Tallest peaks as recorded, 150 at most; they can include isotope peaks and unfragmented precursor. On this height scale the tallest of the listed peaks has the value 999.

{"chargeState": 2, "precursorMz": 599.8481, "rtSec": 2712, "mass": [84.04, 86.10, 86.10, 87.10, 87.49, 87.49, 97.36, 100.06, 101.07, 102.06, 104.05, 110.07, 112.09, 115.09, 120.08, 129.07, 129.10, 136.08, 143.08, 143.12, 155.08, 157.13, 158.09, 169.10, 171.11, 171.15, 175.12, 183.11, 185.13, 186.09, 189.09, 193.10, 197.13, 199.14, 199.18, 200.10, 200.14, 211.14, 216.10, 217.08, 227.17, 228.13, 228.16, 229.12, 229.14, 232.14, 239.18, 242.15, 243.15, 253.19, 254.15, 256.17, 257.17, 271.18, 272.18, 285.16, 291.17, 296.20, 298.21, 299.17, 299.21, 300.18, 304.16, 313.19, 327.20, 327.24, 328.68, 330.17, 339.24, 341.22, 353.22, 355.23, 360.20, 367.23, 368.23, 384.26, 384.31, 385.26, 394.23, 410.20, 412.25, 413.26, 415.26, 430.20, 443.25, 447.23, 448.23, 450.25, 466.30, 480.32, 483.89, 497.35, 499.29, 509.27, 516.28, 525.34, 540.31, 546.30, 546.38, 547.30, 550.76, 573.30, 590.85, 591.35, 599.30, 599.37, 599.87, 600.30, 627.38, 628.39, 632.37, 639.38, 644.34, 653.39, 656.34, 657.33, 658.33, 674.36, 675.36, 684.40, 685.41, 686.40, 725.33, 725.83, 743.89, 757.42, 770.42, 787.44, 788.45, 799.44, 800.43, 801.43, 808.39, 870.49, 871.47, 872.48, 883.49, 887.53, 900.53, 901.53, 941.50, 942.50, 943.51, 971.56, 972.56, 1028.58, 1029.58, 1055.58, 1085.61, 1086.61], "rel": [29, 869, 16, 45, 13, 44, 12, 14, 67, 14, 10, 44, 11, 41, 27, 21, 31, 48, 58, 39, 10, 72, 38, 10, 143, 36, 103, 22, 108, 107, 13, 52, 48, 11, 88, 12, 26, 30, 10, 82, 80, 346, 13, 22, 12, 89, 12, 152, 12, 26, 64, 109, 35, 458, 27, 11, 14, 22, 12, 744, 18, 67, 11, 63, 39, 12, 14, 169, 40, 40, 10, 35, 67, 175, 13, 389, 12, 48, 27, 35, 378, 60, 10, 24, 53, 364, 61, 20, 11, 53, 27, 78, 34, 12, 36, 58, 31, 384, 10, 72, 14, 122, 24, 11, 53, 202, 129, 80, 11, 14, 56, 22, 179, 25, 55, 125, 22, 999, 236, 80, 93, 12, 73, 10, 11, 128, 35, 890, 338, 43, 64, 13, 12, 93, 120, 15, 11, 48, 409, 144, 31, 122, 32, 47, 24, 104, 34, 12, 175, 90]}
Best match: LGGALIQVSQGR (very strong, 99%)
Elemental formula: C51H91N17O16; Theoretical neutral mass: 1197.6830 Da; From protein: MOSC domain containing protein (Pden_1436, A1B1Z3); Protein positions: 106-117; Species: Paracoccus denitrificans; Precursor neutral mass: 1197.682 Da
Assignments: immonium Q-NH3 = 84.04, immonium L/I = 86.10, immonium L/I 13C = 87.10, immonium Q = 101.07, immonium R-NH3 = 112.09, GA internal = 129.07, a2 = 143.12, AL-CO internal = 157.13, y1-NH3 = 158.09, b2 = 171.11, y1 = 175.12, AL internal = 185.13, QG internal = 186.09, LI-CO internal = 199.18, a3 = 200.14, SQ internal = 216.10, LI internal = 227.17, b3 = 228.13, b3 13C = 229.14, y2 = 232.14, IQ internal = 242.15, IQ internal 13C = 243.15, a4 = 271.18, a4 13C = 272.18, ALI internal = 298.21, b4 = 299.17, b4 13C = 300.18, y6-H2O++ = 328.68, IQV internal = 341.22, LIQ internal = 355.23, y3 = 360.20, a5 = 384.26, a5 13C = 385.26, b5 = 412.25, b5 13C = 413.26, y4-NH3 = 430.20, y4 = 447.23, y4 13C = 448.23, a6 = 497.35, b6 = 525.34, y5 = 546.30, y5 13C = 547.30, b7 = 653.39, y6-H2O = 656.34, y6-NH3 = 657.33, y6-NH3 13C = 658.33, y6 = 674.36, y6 13C = 675.36, y7-NH3 = 770.42, y7 = 787.44, y7 13C = 788.45, y8-NH3 = 883.49, y8 = 900.53, y8 13C = 901.53, y9 = 971.56, y9 13C = 972.56, y10 = 1028.58, y10 13C = 1029.58, y11 = 1085.61, y11 13C = 1086.61

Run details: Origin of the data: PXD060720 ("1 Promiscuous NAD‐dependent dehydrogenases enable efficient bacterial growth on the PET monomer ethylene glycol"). The sample derives from Paracoccus denitrificans SD1. Experimental condition: material: cells. Protein cleavage by trypsin. Instrument and fragmentation method: Orbitrap Exploris 480, HCD.